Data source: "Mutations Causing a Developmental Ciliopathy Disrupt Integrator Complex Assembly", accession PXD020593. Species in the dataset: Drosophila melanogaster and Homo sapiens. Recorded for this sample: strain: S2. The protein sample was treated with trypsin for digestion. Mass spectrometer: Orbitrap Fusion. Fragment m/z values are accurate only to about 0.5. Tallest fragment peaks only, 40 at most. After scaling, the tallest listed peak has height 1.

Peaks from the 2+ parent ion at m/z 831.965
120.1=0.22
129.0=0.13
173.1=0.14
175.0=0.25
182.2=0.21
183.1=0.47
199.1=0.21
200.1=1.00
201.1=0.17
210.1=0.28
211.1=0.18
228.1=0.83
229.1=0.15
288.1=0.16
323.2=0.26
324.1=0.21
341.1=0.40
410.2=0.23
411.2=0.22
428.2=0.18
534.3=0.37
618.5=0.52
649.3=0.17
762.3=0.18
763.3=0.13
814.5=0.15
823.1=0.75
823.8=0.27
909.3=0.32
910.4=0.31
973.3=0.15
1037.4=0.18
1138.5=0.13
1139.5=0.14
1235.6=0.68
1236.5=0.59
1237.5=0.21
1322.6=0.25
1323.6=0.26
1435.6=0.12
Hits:
1) QVLSPTQFLDFVIR: high, 99%
Modified residues: none | Share of listed intensity explained: 71% | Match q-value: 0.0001 | Protein match: Shattered (shtd, Q9VXV3) | Species: Drosophila melanogaster | Measured neutral mass: 1661.915 Da | Residues the ladder does not order: Q1-V2, F11-V12
Labelled peaks:
immonium F: 120.1
y1: 175.0
a2: 200.1
b2-H2O: 210.1
b2: 228.1
y2: 288.1
b3-H2O: 323.2
b3: 341.1
b4-H2O: 410.2
b4: 428.2
y4: 534.3
y10++: 618.5
y5: 649.3
y6: 762.3
prec-H2O++: 823.1
prec-NH3++: 823.8
y7: 909.3
y8: 1037.4
y9: 1138.5
y10: 1235.6
y10 iso1: 1236.5
y11: 1322.6
y12: 1435.6